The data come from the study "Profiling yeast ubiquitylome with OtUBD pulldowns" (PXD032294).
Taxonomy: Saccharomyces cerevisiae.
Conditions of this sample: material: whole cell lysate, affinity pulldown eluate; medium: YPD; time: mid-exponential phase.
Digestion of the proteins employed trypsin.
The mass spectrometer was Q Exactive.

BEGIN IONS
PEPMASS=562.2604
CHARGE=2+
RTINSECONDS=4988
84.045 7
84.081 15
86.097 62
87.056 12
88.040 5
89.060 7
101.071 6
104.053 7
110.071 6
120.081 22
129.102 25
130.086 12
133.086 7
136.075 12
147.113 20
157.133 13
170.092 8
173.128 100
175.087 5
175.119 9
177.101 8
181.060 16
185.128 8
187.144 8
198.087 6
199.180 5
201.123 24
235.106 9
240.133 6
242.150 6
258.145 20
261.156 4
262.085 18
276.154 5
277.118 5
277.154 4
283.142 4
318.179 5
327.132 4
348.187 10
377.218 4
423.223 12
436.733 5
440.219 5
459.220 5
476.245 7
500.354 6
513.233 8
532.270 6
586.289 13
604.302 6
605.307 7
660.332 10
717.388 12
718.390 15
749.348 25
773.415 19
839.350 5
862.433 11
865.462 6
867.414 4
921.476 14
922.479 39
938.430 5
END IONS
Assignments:
  86.097 imm(L/I)
  129.102 y1-H2O
  749.348 y5
  120.081 imm(F)
  147.113 y1
  258.145 y2-H2O
  262.085 b2
  84.081 imm(K-NH3)
  586.289 y4
  130.086 y1-NH3
  136.075 imm(Y)
  423.223 y3
  87.056 a1
  862.433 y6
  104.053 imm(M)
  84.045 imm(E-H2O)
  198.087 b2-CH4SO
  276.154 y2
  440.219 internal IYY
Candidates:
1. NM[Oxidation]IYYFEK: 0.99
Modified residues: oxidation on M2
Monoisotopic mass: 1122.5056 Da
Intensity explained: 39%
Bond coverage: 6 of 7
Precursor neutral mass: 1122.506 Da
Residues the ladder does not order: N1-M2
Probable second peptide in the scan: SLGFLQQSNK, 2+, precursor 561.30. Ions: b2 201.123, y2 261.156, y3 348.187, y4 476.245, y5 604.302, y6 717.388, y8 921.476